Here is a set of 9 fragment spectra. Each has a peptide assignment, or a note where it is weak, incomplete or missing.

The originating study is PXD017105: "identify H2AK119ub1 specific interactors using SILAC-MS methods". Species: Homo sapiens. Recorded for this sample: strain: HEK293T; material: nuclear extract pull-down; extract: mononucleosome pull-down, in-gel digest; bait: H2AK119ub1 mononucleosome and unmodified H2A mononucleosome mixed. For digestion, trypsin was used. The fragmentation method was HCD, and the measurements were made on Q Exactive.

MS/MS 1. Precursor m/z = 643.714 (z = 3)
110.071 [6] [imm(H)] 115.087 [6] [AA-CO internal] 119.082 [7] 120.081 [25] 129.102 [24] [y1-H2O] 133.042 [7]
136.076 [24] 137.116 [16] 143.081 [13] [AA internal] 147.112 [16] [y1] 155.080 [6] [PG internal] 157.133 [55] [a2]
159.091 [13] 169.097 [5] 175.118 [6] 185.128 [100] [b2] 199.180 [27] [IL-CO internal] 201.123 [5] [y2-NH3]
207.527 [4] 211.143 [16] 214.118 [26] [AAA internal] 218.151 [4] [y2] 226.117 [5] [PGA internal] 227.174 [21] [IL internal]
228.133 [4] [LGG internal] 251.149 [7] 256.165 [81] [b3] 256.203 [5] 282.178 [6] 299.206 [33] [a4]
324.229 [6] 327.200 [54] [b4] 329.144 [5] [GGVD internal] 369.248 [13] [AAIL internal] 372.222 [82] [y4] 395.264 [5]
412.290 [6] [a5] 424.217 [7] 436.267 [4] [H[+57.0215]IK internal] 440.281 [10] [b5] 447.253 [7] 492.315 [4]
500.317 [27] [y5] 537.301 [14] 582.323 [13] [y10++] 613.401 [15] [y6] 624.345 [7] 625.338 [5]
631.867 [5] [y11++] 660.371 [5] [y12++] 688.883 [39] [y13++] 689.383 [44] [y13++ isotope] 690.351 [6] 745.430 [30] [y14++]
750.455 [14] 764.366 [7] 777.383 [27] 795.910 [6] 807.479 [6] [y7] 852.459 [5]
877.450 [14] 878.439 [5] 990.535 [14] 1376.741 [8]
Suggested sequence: LAAAILGGVDQIH[+57.0215]IKPGAK (confidence 35%); LAAAILGGVD[+57.0215]QIHIKPGAK (confidence 35%); other (confidence 30%)
Precursor neutral mass: 1928.120 Da

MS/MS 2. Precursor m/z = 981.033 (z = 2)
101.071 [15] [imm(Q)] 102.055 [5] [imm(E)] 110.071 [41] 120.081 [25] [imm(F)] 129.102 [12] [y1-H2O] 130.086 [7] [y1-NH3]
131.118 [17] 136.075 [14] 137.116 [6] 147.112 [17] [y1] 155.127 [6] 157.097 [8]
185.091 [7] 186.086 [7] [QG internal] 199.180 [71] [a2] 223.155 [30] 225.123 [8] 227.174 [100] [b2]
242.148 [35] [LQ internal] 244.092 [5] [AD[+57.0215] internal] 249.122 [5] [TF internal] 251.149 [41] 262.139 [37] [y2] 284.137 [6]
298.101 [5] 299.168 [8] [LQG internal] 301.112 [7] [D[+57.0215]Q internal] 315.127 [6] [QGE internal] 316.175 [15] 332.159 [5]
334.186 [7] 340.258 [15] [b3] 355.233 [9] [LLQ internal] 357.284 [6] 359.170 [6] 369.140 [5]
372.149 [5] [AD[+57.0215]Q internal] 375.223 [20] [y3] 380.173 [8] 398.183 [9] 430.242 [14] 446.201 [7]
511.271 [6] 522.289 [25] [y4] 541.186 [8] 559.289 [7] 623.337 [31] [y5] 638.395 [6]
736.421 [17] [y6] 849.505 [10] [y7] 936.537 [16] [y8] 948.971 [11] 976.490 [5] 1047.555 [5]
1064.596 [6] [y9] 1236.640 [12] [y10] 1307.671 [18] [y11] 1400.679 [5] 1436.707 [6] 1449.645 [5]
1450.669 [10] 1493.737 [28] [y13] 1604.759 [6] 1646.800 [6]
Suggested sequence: LLLQGEAD[+57.0215]QSLLTFIDK (confidence 90%)
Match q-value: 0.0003 | Precursor neutral mass: 1960.051 Da

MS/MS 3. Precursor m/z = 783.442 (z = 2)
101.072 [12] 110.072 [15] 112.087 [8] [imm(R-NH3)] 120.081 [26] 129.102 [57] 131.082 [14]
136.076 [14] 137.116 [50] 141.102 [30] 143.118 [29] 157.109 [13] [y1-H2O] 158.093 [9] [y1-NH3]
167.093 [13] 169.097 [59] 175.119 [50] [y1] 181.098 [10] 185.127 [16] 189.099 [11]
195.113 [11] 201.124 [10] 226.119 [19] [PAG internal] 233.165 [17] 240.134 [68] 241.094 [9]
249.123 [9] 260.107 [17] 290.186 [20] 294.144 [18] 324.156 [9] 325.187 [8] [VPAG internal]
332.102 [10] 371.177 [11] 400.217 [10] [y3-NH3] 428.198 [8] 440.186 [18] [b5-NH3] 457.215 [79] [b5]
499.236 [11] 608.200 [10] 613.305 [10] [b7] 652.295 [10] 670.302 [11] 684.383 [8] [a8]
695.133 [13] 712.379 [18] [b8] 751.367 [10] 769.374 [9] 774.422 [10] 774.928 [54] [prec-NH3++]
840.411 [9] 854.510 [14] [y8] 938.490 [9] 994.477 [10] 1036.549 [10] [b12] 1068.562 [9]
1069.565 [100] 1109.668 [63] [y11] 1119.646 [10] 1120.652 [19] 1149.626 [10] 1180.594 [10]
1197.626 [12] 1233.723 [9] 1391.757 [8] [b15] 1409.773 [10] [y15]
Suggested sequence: RGAGN[+0.9840]GVVPAGVILER (confidence 90%)
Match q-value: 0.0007 | Precursor neutral mass: 1564.869 Da

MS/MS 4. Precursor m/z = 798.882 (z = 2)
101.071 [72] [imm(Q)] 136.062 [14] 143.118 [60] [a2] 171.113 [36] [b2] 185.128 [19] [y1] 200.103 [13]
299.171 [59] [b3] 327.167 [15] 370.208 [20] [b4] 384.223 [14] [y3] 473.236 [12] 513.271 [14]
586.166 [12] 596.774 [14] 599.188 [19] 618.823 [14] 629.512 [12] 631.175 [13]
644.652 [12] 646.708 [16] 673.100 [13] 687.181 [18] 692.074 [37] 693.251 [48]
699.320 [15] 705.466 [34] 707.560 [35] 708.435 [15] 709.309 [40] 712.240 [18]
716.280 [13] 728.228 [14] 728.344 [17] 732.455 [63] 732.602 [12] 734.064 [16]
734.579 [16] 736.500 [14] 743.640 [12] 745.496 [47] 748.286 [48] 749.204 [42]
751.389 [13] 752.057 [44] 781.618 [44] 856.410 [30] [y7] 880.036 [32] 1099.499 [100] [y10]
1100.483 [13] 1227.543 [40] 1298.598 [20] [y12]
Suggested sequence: AVQAQGGESQQEAQR[+10.0083] (confidence 99%)
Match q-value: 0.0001 | Precursor neutral mass: 1595.749 Da

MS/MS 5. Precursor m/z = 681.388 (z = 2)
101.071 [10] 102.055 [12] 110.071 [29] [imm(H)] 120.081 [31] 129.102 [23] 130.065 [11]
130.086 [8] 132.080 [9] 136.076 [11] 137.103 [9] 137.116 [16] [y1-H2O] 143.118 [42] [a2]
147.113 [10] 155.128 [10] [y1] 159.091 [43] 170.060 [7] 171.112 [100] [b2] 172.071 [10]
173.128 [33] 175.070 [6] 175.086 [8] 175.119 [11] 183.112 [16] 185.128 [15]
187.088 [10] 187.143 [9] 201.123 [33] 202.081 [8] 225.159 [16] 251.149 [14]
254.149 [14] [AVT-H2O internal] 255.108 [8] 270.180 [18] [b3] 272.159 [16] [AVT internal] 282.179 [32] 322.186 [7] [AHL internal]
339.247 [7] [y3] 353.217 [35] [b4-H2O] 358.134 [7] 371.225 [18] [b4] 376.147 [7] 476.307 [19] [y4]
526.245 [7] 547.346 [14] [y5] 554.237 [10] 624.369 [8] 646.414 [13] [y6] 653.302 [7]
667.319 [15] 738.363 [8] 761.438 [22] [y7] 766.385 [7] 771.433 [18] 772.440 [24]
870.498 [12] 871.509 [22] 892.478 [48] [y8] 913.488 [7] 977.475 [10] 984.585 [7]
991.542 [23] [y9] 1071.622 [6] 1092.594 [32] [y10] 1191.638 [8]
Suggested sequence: VAVTVMDVAHLAK[+8.0142] (confidence 99%)
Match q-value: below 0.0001 | Precursor neutral mass: 1360.761 Da

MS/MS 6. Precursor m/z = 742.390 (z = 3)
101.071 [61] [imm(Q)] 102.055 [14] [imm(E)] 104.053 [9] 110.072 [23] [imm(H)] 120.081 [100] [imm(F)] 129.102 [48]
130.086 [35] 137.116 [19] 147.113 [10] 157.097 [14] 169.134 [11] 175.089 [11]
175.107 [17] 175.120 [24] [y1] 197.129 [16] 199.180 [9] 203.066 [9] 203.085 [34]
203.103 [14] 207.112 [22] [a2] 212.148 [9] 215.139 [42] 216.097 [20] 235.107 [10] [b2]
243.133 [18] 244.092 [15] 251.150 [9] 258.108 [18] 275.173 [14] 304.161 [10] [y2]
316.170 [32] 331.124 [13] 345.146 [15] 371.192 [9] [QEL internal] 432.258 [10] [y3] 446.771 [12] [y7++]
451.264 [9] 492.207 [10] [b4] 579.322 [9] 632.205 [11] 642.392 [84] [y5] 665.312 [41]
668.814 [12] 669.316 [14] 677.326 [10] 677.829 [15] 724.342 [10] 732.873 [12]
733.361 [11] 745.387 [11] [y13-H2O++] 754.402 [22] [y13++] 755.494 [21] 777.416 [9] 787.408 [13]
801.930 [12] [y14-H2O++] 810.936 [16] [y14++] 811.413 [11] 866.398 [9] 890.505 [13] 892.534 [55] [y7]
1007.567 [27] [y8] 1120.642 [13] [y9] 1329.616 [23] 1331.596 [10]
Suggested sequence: FSQELLSNGELN[+0.9840]HLPLKER (confidence 99%)
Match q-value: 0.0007 | Precursor neutral mass: 2224.148 Da

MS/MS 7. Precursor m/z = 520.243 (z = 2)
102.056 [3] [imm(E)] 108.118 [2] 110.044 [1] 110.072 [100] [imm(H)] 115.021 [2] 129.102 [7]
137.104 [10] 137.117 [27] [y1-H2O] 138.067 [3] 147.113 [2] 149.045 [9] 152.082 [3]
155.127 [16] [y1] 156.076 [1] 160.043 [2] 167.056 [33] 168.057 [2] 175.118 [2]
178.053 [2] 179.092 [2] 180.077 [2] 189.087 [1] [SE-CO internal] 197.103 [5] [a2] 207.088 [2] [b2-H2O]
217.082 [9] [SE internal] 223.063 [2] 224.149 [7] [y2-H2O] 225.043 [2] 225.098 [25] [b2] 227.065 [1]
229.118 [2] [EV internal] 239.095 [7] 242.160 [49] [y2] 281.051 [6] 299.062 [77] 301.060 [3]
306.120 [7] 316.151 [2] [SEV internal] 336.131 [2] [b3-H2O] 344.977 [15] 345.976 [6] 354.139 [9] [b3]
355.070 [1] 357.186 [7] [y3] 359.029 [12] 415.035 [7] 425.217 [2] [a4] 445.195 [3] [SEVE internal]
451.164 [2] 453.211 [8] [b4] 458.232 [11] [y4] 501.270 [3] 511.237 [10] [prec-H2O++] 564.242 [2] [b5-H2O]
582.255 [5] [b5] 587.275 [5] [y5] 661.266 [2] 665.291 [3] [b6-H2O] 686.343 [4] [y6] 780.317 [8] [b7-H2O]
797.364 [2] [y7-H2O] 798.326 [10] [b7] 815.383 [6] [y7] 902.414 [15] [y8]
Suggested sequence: HSEVETDSK[+8.0142] (confidence 99%)
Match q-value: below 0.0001 | Precursor neutral mass: 1038.471 Da

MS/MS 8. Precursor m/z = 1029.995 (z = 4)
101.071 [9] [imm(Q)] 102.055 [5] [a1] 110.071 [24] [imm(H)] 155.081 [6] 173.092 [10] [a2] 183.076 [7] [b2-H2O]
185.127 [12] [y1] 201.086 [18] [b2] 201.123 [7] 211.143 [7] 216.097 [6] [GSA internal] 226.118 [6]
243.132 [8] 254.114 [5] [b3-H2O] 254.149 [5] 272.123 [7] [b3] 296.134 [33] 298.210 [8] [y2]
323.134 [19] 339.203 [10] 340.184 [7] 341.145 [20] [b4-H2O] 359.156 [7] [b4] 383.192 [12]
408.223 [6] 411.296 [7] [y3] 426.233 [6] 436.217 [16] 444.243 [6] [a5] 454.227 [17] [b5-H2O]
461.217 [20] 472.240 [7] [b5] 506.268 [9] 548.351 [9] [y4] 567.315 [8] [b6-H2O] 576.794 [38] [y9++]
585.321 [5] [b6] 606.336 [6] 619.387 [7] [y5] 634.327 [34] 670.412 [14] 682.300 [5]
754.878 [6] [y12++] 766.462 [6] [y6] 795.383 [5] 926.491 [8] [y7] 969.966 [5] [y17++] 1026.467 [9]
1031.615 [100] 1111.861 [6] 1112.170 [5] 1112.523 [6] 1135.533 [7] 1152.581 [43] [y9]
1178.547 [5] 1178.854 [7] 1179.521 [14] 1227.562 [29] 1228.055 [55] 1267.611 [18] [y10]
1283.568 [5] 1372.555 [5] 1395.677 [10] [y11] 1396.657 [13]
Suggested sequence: EAASLLEAGEER[+10.0083]PGEQSQGTQSQGSALQDPEC[+57.0215]FAHLLR[+10.0083] (confidence 90%)
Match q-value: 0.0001 | Precursor neutral mass: 4115.951 Da

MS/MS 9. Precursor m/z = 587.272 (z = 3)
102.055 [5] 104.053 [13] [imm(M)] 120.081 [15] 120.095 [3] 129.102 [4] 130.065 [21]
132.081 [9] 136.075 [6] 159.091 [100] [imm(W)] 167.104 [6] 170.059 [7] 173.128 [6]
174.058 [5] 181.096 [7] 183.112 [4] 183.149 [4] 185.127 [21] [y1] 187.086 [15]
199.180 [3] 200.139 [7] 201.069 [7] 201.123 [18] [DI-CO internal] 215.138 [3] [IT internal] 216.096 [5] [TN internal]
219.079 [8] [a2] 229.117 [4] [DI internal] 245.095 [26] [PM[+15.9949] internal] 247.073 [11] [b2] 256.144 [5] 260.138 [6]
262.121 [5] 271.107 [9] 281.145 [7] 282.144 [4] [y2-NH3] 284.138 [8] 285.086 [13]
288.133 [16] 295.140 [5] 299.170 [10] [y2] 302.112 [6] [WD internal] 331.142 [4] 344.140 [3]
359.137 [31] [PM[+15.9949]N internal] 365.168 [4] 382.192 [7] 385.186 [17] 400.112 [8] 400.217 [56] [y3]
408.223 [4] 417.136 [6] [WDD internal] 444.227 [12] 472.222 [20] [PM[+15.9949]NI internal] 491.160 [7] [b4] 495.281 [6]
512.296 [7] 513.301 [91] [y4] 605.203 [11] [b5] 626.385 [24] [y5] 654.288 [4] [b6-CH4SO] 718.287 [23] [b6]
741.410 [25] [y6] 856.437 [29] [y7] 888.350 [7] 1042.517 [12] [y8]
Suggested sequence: MDPM[+15.9949]NIWDDIITNR[+10.0083] (confidence 90%); M[+15.9949]DPMNIWDDIITNR[+10.0083] (confidence 5%)
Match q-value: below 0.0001 | Precursor neutral mass: 1758.794 Da